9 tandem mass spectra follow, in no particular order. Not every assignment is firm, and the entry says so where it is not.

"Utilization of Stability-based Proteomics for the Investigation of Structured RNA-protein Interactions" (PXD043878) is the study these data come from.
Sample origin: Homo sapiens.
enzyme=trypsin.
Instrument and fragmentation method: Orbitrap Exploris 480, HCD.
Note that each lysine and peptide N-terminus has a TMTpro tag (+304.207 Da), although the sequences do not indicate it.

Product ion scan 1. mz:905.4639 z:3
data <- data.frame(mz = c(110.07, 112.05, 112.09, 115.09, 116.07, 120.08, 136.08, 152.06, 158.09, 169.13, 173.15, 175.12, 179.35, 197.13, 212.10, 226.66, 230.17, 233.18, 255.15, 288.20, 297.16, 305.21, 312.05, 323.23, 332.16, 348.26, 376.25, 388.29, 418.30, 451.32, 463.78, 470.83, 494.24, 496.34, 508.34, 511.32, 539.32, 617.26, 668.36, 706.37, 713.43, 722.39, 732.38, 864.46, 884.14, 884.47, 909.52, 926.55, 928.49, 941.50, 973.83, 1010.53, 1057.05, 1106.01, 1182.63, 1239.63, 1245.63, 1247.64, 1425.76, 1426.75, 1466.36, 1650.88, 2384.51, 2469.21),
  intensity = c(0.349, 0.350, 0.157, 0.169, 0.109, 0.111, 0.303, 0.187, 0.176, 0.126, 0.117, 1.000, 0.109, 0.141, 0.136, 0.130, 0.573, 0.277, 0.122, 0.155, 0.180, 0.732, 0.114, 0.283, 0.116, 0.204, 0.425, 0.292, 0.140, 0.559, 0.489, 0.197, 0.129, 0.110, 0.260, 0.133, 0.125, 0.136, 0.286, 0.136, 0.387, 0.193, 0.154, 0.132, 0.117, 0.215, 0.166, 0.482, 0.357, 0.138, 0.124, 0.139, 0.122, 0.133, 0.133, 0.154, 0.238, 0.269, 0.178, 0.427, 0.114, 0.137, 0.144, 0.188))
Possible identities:
1. AYETM(ox)AGAGVPFSAN(deam)GRPLASGIR (confidence 0.85)
Marked peaks: 112.09: imm. R-NH3, 120.08: imm. F, 136.08: imm. Y, 158.09: y1-NH3, 175.12: y1, 288.20: y2, 305.21: tag ion, 332.16: internal PFS, 348.26: a1, 376.25: b1, 463.78: y9++, 511.32: a2, 539.32: b2, 668.36: b3, 713.43: y7, 722.39: y14++, 864.46: y18++, 884.14: parent-CH4SO+++, 884.47: parent-CH4SO+++ M+1, 909.52: y9-NH3, 926.55: y9, 1182.63: y12-NH3, 1425.76: y14-H2O, 1426.75: y14-NH3

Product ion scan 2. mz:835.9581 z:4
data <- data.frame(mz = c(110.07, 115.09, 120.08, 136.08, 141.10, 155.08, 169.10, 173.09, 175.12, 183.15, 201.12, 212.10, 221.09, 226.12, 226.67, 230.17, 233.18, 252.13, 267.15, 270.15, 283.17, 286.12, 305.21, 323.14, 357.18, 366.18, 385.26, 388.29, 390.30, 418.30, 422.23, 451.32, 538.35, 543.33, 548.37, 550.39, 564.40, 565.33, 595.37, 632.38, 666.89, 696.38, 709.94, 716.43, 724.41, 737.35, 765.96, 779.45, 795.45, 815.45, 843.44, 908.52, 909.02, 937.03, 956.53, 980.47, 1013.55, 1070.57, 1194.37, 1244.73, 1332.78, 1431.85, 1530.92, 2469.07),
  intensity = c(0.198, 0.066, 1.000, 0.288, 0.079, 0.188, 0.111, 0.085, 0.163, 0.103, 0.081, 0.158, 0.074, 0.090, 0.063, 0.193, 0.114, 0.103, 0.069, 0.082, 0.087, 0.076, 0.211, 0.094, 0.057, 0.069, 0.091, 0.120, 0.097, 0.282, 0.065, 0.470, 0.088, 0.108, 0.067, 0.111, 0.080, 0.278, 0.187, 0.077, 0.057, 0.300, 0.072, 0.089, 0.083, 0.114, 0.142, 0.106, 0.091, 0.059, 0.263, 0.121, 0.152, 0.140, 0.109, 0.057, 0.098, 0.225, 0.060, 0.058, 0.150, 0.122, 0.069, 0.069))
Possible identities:
1. IM(ox)MFIGGPATQGPGMVVGDELKTPIR as its M+1 isotope (confidence 0.95)
Marked peaks: 120.08: imm. F, 141.10: internal PA-CO, 155.08: internal GP, 169.10: internal PA, 173.09: internal AT, 175.12: y1, 212.10: internal GGP, 226.12: internal GPA, 252.13: internal PAT-H2O, 270.15: internal PAT, 286.12: internal PGM, 305.21: tag ion, 385.26: y3, 390.30: a1, 418.30: b1, 565.33: b2, 632.38: b3-CH4SO, 666.89: y9++, 696.38: b3, 716.43: y10++, 765.96: y11++, 779.45: b4-CH4SO, 815.45: a4, 843.44: b4, 908.52: y14++, 909.02: y14++ M+1, 937.03: y15++, 956.53: b5, 1013.55: b6, 1070.57: b7, 1332.78: y9, 1431.85: y10, 1530.92: y11

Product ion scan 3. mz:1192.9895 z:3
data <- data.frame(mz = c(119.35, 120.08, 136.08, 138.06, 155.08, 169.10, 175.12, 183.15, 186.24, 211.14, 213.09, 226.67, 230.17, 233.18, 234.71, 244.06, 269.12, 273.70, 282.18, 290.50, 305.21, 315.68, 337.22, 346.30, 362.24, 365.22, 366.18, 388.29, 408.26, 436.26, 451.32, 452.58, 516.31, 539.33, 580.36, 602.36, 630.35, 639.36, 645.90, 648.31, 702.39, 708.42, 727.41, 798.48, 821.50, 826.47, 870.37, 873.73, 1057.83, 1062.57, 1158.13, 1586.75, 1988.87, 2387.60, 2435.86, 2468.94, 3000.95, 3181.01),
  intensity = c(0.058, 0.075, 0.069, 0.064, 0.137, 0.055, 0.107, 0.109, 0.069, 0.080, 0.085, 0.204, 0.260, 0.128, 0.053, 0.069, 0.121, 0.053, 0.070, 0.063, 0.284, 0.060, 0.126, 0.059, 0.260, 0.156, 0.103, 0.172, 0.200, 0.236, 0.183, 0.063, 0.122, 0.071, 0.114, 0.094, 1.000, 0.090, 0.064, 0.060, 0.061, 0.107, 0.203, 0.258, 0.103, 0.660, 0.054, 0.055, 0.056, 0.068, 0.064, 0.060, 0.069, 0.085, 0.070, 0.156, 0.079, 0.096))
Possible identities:
1. GPGNPVPGPLAPLPDYMSEEKLQEK as its M+1 isotope (confidence 0.90)
Marked peaks: 136.08: imm. Y, 269.12: internal PGN, 282.18: internal PLA, 305.21: tag ion, 362.24: b1, 365.22: internal PGPL, 366.18: internal PGNP, 436.26: internal PGPLA, 451.32: y1, 516.31: b3, 580.36: y2, 602.36: a4, 630.35: b4, 708.42: y3, 727.41: b5, 798.48: a6, 821.50: y4, 826.47: b6, 1158.13: y14++

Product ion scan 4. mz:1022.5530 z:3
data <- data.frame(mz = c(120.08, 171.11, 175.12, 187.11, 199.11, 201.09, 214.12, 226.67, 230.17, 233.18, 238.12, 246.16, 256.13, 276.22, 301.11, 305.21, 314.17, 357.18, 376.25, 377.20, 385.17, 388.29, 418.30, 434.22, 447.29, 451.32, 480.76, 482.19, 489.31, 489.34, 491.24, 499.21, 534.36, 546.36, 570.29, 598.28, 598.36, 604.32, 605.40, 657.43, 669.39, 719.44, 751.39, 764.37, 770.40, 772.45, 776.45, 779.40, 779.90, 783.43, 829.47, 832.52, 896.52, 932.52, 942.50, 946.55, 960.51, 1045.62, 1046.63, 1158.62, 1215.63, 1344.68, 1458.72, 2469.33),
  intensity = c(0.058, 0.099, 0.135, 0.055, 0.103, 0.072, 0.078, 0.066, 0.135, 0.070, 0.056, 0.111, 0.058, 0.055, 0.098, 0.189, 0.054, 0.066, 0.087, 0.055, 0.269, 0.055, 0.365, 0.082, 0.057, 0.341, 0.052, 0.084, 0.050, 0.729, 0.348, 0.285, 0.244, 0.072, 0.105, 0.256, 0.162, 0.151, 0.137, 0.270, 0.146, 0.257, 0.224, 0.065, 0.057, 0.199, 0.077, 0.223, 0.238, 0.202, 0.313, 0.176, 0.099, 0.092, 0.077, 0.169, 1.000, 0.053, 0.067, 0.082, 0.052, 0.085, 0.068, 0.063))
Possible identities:
1. LAPAN(deam)GMPTGENVISVAELINAM(ox)K (confidence 0.99)
Marked peaks: 171.11: internal VA, 187.11: internal SV, 199.11: internal PT, 201.09: internal AE, 214.12: internal NV, 238.12: internal PTG-H2O, 256.13: internal PTG, 301.11: internal GEN, 305.21: tag ion, 314.17: internal AEL, 385.17: internal PTGE, 418.30: b1, 451.32: y1, 489.34: b2, 499.21: internal PTGEN, 534.36: y2-CH4SO, 598.28: internal PTGENV, 598.36: y2, 605.40: y3-CH4SO, 657.43: b4, 669.39: y3, 719.44: y4-CH4SO, 772.45: b5, 783.43: y4, 829.47: b6, 832.52: y5-CH4SO, 896.52: y5, 932.52: a7, 942.50: b7-H2O, 960.51: b7, 1158.62: b9, 1215.63: b10, 1344.68: b11, 1458.72: b12

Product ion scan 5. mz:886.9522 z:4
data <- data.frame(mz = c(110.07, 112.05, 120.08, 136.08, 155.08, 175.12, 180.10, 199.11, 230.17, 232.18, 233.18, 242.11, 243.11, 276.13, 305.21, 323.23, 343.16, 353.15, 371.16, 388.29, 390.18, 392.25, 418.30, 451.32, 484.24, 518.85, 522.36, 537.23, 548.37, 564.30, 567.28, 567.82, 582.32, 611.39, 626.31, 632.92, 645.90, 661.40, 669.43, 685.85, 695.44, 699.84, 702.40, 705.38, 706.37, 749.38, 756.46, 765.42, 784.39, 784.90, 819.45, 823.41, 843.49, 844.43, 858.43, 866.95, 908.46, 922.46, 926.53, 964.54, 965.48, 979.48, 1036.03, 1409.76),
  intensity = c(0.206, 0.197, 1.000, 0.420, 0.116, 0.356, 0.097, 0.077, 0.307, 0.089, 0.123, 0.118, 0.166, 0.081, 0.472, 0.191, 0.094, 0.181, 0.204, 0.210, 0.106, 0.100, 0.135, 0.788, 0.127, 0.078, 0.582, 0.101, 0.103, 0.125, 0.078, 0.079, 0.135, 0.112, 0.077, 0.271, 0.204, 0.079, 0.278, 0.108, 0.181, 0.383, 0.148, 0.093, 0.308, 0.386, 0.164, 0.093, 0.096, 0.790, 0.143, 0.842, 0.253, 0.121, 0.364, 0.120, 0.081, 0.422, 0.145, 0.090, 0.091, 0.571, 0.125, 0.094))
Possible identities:
1. SVEERDSGSFVAFQNIPGSELM(ox)SSFAK as its M+1 isotope (confidence 0.98)
Marked peaks: 120.08: imm. F, 155.08: internal PG, 242.11: internal PGS, 243.11: internal QN, 276.13: internal FQ, 305.21: tag ion, 371.16: internal PGSE, 390.18: internal FQN, 392.25: b1, 451.32: y1, 484.24: internal PGSEL, 522.36: y2, 626.31: b9++, 669.43: y3, 699.84: b10++, 749.38: b11++, 756.46: y4, 784.90: b12++, 843.49: y5, 858.43: b13++, 922.46: b14++, 926.53: y6-CH4SO, 979.48: b15++, 1036.03: b16++, 1409.76: y11-CH4SO

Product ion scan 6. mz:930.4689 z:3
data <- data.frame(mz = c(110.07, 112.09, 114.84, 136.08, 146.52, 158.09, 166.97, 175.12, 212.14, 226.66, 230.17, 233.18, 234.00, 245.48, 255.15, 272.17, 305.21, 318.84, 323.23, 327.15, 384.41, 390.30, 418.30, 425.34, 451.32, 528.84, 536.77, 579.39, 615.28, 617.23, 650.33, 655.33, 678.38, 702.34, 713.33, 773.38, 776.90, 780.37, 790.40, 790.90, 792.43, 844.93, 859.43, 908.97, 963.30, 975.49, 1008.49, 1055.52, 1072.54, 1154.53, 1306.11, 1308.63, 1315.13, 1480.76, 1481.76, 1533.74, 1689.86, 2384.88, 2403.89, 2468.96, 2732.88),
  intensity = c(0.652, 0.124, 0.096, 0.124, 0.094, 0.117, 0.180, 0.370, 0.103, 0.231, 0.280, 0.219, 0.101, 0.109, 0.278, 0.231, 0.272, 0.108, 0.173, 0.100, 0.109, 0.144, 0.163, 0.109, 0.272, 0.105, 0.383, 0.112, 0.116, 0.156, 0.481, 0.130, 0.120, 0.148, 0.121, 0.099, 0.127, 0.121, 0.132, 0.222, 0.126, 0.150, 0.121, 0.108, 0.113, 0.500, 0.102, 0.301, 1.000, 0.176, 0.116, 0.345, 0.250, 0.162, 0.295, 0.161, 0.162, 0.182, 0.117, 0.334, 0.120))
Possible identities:
1. LMENMRNDIASHPPVEGSYAPR as its M+1 isotope (confidence 0.90)
Marked peaks: 110.07: imm. H, 112.09: imm. R-NH3, 136.08: imm. Y, 158.09: y1-NH3, 175.12: y1, 255.15: y2-NH3, 272.17: y2, 305.21: tag ion, 390.30: a1, 418.30: b1, 536.77: y10++, 650.33: y6, 678.38: b3, 790.40: b11++, 790.90: b11++ M+1, 792.43: b4, 975.49: y9, 1055.52: y10-NH3, 1072.54: y10, 1308.63: b8, 1480.76: y14, 1481.76: y14 M+1

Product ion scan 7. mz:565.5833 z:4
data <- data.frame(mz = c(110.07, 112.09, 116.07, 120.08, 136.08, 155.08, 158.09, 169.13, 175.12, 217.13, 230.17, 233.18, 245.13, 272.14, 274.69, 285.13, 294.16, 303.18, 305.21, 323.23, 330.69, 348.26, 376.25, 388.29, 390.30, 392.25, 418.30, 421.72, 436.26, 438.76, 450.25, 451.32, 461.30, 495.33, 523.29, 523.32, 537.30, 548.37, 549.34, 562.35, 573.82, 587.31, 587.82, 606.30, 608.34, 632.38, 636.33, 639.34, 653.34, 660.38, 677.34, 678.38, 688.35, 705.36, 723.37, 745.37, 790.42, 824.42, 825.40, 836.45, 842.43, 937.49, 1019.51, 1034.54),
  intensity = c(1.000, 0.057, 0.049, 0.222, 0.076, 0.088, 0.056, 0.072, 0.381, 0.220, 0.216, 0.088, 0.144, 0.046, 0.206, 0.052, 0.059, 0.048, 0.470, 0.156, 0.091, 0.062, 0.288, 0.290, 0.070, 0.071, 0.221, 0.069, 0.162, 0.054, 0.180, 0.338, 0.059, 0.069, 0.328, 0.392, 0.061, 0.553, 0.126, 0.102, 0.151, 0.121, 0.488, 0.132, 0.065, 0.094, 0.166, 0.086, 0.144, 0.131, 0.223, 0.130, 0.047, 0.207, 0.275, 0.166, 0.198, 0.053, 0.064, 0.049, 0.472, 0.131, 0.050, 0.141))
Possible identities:
1. MQ(deam)ASIEKGGSLPK (confidence 0.98)
Marked peaks: 274.69: y2++, 305.21: tag ion, 436.26: b1, 451.32: y1, 537.30: a2, 548.37: y2, 608.34: a3, 636.33: b3, 705.36: b4-H2O, 723.37: b4, 836.45: b5

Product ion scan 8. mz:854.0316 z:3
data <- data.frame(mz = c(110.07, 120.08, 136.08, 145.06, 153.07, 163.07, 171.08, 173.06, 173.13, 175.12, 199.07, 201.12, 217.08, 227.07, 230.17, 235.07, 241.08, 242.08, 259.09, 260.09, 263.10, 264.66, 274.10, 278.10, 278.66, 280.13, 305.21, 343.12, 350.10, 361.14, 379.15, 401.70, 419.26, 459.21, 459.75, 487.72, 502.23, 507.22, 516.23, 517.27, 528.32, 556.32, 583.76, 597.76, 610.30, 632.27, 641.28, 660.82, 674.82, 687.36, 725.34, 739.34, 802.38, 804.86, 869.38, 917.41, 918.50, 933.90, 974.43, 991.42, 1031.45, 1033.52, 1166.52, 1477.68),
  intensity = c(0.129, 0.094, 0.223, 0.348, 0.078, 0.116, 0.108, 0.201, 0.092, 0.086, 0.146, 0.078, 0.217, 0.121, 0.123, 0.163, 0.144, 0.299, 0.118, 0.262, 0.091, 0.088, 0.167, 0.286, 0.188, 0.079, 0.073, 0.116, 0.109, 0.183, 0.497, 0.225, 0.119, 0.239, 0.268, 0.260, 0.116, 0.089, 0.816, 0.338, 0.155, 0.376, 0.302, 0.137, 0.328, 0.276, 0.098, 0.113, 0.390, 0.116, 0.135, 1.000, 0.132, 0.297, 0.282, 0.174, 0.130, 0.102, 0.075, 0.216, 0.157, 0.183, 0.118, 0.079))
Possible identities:
1. RSGPTDDGEEEMEEDTVTN(deam)GS (confidence 0.90)
Marked peaks: 145.06: y2-H2O, 163.07: y2, 173.06: internal DG, 173.13: internal TV-CO, 199.07: internal TD-H2O, 201.12: internal TV, 217.08: internal TD, 241.08: internal EE-H2O, 259.09: internal EE, 260.09: y3-H2O, 274.10: internal TN(deam)G, 278.10: y3, 305.21: tag ion, 361.14: y4-H2O, 379.15: y4, 459.75: b6++, 517.27: b7++, 610.30: b9++, 674.82: b10++, 739.34: b11++, 804.86: b12++, 869.38: b13++, 918.50: b6, 933.90: b14++, 991.42: b15++, 1033.52: b7, 1477.68: b11

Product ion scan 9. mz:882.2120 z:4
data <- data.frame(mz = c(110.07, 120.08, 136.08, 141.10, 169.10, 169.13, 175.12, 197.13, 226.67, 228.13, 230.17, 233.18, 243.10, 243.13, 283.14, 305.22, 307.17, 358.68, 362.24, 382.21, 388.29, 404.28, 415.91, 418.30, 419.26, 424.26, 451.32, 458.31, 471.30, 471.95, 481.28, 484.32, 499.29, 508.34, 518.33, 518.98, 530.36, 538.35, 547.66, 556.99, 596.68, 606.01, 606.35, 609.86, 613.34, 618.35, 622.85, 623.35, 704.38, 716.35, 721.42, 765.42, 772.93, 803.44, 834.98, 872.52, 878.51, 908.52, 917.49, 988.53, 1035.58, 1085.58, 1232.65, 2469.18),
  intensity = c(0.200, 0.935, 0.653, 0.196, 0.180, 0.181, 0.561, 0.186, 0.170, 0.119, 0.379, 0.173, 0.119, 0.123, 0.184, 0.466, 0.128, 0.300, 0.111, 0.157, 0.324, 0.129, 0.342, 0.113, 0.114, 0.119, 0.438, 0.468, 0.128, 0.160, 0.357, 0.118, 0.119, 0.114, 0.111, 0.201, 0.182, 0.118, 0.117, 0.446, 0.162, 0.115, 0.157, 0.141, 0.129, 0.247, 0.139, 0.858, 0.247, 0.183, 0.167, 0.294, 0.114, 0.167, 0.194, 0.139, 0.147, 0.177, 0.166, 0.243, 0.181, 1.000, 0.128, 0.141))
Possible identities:
1. GHNCPKPVLNFYEANFPANVMDVIAR as its M+1 isotope (confidence 0.55)
2. GHNCPKPVLNFYEAN(deam)FPANVMDVIAR (confidence 0.45)
Either deamidation, or the instrument picked a heavier isotope.
Marked peaks (top candidate): 110.07: imm. H, 120.08: imm. F, 136.08: imm. Y, 141.10: internal PA-CO, 169.10: internal PA, 169.13: internal PV-CO, 175.12: y1, 197.13: internal PV, 228.13: internal LN, 283.14: internal PAN, 305.22: tag ion, 307.17: b3++, 358.68: b4++, 362.24: b1, 382.21: internal PANV, 415.91: b6+++, 424.26: internal PVLN, 458.31: y4, 471.30: a2, 481.28: b8+++, 499.29: b2, 518.98: b9+++, 530.36: internal PK, 556.99: b10+++, 606.01: b11+++, 606.35: b11+++ M+1, 613.34: b3, 623.35: b6++, 704.38: y6, 716.35: b4, 721.42: b8++, 803.44: y7, 834.98: b10++, 908.52: b11++, 917.49: y8, 988.53: y9, 1085.58: y10, 1232.65: y11